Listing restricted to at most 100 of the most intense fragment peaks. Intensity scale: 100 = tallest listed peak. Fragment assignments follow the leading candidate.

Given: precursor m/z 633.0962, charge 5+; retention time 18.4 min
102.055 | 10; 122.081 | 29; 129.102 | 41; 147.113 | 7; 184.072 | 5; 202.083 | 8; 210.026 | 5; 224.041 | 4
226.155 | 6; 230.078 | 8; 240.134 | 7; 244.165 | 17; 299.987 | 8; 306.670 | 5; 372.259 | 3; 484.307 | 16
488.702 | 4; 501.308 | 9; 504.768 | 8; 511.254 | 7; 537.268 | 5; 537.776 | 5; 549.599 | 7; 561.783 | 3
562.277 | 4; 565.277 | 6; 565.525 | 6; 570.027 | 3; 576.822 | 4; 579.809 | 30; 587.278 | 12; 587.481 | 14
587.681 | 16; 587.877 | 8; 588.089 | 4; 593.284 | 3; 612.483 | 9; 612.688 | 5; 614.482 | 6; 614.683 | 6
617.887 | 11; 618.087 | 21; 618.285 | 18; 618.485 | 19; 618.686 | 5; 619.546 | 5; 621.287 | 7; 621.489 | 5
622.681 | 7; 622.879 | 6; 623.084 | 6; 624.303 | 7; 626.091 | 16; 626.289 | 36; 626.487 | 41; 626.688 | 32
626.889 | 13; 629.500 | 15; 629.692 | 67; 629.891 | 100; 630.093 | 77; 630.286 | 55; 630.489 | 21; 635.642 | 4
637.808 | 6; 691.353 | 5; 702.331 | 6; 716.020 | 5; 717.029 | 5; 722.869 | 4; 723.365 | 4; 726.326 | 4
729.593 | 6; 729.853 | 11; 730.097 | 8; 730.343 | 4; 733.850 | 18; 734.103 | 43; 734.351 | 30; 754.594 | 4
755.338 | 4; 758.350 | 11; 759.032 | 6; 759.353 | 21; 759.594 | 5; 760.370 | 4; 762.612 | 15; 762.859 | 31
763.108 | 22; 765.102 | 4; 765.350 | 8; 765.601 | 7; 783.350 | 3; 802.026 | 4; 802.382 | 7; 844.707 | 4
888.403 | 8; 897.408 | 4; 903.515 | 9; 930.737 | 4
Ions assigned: 102.055 imm(E) | 129.102 y1-18 | 147.113 y1 | 202.083 a2 | 226.155 y2-18 | 230.078 b2 | 244.165 y2 | 306.670 y5-18^2 | 372.259 y3 | 501.308 y4 | 511.254 y12^3 | 549.599 y13^3 | 587.278 y23^5 | 587.481 y23^5 isotope | 587.681 y23^5 2nd isotope | 587.877 y23^5 3rd isotope | 629.500 prec-18^5 | 629.692 prec-17^5 | 629.891 prec-17^5 isotope | 630.093 prec-17^5 2nd isotope | 637.808 y10^2 | 702.331 y11^2 | 716.020 y17^3 | 758.350 b12^2 | 759.032 y18^3 | 844.707 b20^3 | 888.403 y14^2 | 930.737 b22^3
Peptide call: NDWRDAEENKKEDKEKEEEEEEKPK, 99%
Chemical formula: C131H205N37O54
Calculated mass: 3160.4433 Da
Mass error: +0.4 ppm
Bond coverage: 13 of 24
From protein: Caldesmon (CALD1, Q05682)
Residues: 175-199
Species: Homo sapiens
Observed mass: 3160.445 Da

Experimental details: Species: Homo sapiens. The sample: run type: fraction series; material: ureter tissue; clinical group: healthy; extract: whole tissue protein extract, OFFGel isoelectric focusing prefractionation, tryptic digest; method: Q Exactive, 120 min reversed-phase gradient, DDA; fraction: OFFGel fraction 3. The proteins had been digested by trypsin. Fragmentation = HCD.